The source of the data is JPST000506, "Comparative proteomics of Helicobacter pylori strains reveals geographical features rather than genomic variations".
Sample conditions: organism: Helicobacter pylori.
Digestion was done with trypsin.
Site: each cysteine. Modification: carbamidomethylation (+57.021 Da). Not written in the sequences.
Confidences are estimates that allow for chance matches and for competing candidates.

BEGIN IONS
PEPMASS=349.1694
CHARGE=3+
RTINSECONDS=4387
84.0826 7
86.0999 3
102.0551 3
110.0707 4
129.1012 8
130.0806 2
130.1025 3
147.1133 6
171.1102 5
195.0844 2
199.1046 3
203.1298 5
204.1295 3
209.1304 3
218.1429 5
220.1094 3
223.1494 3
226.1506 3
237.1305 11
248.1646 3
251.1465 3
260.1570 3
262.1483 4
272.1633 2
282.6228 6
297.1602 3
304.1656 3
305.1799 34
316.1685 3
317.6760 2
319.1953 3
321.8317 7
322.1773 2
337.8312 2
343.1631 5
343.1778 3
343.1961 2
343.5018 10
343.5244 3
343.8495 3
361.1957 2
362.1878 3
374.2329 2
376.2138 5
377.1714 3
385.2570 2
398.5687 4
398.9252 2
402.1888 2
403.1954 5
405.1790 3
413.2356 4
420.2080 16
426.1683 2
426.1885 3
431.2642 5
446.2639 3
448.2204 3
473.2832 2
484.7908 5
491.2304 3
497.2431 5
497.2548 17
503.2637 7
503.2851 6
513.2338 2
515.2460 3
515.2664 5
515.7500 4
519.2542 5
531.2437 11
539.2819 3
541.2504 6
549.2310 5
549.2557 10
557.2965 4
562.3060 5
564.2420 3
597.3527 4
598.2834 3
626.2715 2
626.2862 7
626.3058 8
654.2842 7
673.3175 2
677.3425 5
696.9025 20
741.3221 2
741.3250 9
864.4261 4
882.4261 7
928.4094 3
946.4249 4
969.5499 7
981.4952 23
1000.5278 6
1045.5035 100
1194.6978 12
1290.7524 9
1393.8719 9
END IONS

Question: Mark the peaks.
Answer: 102.0551 (immonium E), 110.0707 (immonium H), 129.1012 (y1-18), 147.1133 (y1), 237.1305 (b2), 305.1799 (y3), 343.1631 (parent-18^3), 343.5018 (parent-17^3), 420.2080 (y4), 497.2548 (b4), 531.2437 (y5-18), 549.2557 (y5), 626.3058 (b5), 741.3250 (b6), 928.4094 (y8-18), 946.4249 (y8), 1045.5035 (parent)

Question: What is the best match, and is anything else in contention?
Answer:
1) VHLM[Oxidation]EDSAK (99%)